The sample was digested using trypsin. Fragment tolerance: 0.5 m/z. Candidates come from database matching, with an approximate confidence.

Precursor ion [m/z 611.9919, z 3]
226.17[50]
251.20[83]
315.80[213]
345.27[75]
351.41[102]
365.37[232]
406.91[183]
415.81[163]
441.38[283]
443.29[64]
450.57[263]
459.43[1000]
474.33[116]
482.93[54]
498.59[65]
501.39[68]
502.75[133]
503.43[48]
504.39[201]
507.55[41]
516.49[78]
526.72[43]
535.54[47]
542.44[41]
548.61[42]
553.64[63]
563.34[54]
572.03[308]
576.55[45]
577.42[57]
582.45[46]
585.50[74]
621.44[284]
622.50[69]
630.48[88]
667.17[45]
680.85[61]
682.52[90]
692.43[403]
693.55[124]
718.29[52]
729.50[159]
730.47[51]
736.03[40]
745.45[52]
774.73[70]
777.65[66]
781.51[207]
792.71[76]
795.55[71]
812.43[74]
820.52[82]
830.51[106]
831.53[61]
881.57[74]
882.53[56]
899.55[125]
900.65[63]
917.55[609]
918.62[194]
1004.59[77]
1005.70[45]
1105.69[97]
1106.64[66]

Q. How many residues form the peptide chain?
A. 16 amino acid residues.

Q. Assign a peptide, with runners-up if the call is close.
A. HIIHEVTSPQAFEGLR (0.99)

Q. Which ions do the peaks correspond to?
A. b2 at 251.20, b5++ at 315.80, y3 at 345.27, b6++ at 365.37, b7++ at 415.81, b8-H2O++ or y8-H2O++ at 450.57, y8++ or b8++ at 459.43, y4 at 474.33, b4 at 501.39, y9++ at 502.75, b10++ at 572.03, y5 at 621.44, y5 isotope at 622.50, b5 at 630.48, b12++ at 680.85, y6 at 692.43, y6 isotope at 693.55, b6 at 729.50, b6 isotope at 730.47, y13++ at 736.03, b13++ at 745.45, y14++ at 792.71, y7 at 820.52, b7 or b15++ at 830.51, b8-H2O or y8-H2O at 899.55, y8 or b8 at 917.55, y9 at 1004.59, y9 isotope at 1005.70, y10 at 1105.69, y10 isotope at 1106.64

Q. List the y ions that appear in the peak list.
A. y3, y4, y5, y6, y7, y9, y10, y13 and y14.

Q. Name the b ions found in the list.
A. b2, b4, b5, b6, b7, b10, b12 and b13.

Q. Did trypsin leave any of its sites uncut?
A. Missed cleavages: none.